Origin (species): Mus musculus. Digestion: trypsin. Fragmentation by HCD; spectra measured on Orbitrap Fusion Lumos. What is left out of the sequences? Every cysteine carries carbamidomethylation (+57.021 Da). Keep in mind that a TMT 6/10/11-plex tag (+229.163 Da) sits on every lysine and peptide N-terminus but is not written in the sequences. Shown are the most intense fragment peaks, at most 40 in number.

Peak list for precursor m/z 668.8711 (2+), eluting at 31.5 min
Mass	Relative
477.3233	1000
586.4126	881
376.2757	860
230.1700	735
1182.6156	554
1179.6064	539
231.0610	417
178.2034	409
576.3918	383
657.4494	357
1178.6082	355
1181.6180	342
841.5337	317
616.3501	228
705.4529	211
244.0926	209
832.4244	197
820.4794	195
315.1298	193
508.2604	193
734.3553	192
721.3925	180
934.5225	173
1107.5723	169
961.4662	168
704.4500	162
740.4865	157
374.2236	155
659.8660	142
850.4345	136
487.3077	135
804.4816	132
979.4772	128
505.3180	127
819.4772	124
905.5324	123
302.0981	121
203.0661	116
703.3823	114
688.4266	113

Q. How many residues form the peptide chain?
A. Residue count: 8.

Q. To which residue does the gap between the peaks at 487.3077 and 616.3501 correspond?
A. Taking the difference yields 129.0424, in agreement with glutamate (E), residue mass 129.0426.

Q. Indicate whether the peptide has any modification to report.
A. No, none to report.

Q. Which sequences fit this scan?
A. GSIESEEK
Reliability: 99%

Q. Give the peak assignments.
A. 230.1700 is whole tag, 374.2236 is b(2), 376.2757 is y(1), 487.3077 is b(3), 505.3180 is y(2), 616.3501 is b(4), 659.8660 is p-H2O 2+, 703.3823 is b(5), 721.3925 is y(4), 832.4244 is b(6), 850.4345 is y(5), 961.4662 is b(7)

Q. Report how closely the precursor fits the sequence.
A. m/z calculated: 668.8717. Resulting error: -0.8 ppm.

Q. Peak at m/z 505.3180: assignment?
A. m/z 505.3180 is labelled y(2), which refers to the last 2 residues (EK), charge 1+.

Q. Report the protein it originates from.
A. Arginyl-tRNA--protein transferase 1 (Ate1, Q9Z2A5), residues 148 to 155.

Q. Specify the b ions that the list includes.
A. b2, b3, b4, b5, b6 and b7.